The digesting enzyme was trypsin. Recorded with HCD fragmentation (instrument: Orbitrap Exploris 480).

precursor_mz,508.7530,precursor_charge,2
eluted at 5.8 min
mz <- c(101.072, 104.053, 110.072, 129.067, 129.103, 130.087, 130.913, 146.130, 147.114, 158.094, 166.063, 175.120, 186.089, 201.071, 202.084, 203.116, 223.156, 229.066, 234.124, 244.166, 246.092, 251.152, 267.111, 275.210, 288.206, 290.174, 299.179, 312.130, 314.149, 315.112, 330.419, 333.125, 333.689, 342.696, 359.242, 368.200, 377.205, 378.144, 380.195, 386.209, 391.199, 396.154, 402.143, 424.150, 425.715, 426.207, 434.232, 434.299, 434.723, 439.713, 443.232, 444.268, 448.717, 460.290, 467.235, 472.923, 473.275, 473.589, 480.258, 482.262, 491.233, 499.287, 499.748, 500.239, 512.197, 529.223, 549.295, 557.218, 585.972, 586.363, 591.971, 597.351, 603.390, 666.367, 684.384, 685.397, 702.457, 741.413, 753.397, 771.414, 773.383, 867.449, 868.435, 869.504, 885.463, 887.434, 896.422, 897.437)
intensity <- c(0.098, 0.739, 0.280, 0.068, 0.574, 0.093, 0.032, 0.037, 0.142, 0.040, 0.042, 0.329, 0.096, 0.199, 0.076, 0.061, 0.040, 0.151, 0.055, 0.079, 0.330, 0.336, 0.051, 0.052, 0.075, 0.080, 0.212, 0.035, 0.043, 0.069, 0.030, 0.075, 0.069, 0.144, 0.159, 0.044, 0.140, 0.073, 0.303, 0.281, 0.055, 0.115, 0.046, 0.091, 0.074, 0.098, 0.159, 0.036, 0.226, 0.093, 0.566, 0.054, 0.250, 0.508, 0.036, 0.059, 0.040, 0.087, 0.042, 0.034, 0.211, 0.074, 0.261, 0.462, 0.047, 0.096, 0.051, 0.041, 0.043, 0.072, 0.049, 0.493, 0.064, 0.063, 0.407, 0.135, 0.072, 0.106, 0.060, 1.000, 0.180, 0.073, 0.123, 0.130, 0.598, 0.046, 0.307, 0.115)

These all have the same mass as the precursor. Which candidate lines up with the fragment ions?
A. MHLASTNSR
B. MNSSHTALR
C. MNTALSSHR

Candidate B. Totals of matched b and y ions: 3 for A, 15 for B and 6 for C.

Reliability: almost certain
What each peak is: 104.053 [imm M]; 110.072 [imm H]; 158.094 [y1-17]; 175.120 [y1]; 202.084 [int. NS]; 229.066 [b2-17]; 246.092 [b2]; 288.206 [y2]; 290.174 [y5-18^2+]; 299.179 [y5^2+]; 312.130 [int. SSH]; 315.112 [b3-18]; 333.125 [b3]; 333.689 [y6-18^2+]; 342.696 [y6^2+]; 359.242 [y3]; 377.205 [y7-18^2+]; 386.209 [y7^2+]; 402.143 [b4-18]; 434.232 [y8-18^2+]; 434.723 [y8-17^2+]; 443.232 [y8^2+]; 460.290 [y4]; 499.748 [prec-18^2+]; 500.239 [prec-17^2+]; 529.223 [a5]; 557.218 [b5]; 597.351 [y5]; 666.367 [y6-18]; 684.384 [y6]; 753.397 [y7-18]; 771.414 [y7]; 867.449 [y8-18]; 868.435 [y8-17]; 885.463 [y8]